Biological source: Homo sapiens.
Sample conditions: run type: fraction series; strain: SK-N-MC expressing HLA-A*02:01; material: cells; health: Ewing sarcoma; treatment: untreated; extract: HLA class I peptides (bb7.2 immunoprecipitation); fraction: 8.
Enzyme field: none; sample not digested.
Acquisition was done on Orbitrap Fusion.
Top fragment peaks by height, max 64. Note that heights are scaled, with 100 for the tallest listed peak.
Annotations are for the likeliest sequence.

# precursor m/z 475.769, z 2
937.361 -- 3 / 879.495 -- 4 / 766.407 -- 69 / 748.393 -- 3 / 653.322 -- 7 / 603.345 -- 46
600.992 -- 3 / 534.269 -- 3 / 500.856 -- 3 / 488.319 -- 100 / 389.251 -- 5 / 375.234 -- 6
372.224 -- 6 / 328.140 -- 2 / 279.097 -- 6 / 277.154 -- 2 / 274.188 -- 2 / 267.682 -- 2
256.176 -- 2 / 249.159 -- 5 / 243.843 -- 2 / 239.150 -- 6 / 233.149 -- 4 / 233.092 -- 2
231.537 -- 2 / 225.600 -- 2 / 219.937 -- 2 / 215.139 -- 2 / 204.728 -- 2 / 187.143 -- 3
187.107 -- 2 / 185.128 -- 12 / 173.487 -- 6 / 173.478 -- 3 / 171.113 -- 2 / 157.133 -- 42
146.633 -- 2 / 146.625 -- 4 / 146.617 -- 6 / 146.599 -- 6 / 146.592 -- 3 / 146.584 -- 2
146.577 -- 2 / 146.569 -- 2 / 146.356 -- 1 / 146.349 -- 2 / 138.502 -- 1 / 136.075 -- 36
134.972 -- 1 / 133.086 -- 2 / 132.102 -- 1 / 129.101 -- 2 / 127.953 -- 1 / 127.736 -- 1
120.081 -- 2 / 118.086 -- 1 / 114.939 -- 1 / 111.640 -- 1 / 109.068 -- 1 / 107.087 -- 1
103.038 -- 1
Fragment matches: {"132.102": "y1", "233.149": "y2", "389.251": "y3", "488.319": "y4", "603.345": "y5", "766.407": "y6", "879.495": "y7", "185.128": "b2", "215.139": "y2-H2O", "372.224": "y3-NH3", "748.393": "y6-H2O", "157.133": "a2", "249.159": "internal LY-CO", "256.176": "internal VR", "277.154": "internal LY", "279.097": "internal YD", "534.269": "internal YDVR", "136.075": "imm Y"}
Putative IDs:
1) ALYDVRTI - 0.99
Elemental formula: C43H71N11O13 | Calculated mass: 949.5233 Da | Order not fixed by the main ion series: none